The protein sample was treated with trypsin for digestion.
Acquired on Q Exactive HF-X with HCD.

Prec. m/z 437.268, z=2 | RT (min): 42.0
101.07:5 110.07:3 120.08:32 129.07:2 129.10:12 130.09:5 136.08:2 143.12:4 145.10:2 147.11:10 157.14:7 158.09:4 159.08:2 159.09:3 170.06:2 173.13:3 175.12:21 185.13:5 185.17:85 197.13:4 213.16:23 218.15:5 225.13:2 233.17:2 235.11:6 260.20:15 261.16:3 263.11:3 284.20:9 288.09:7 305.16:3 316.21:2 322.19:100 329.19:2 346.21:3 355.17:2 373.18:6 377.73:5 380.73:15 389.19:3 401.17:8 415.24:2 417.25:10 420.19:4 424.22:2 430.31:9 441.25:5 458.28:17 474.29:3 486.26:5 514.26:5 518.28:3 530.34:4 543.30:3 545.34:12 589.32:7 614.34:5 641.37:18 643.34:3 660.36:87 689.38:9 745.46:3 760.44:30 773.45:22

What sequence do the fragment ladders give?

Taking the precursor at m/z 437.268 with its charge of 2+, we get a neutral mass of 872.521 Da.

In the y series, reading runs from the C-terminus and begins at water plus a proton (19.018):
y1 147.11: +128.09 = K
y2 218.15: +71.04 = A
y3 346.21: +128.06 = Q
y4 417.25: +71.04 = A
y5 530.34: +113.09 = L/I
y7 760.44: +230.10 = a gap (could be E + T, or M + V, in either order)
Interval from the last y ion to the full peptide (MH+): 113.09 = L/I

Reading, N- to C-terminus: L(230.10 Da)LAQAK (unresolved stretches are given as masses). Mass does not tell L from I, so L stands for either.

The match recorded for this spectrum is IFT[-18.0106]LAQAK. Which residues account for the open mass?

FT[-18.0106] weighs 230.106, for the gap of 230.10.
Calculated mass 872.512 Da; observed 872.521 Da.

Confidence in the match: 0.90
Assigned peaks:
147.11 y1
218.15 y2
346.21 y3
417.25 y4
530.34 y5
760.44 y7
380.73 y7++
261.16 b2
129.10 y1-H2O
130.09 y1-NH3
329.19 y3-NH3
233.17 a2
316.21 a3
101.07 imm Q
120.08 imm F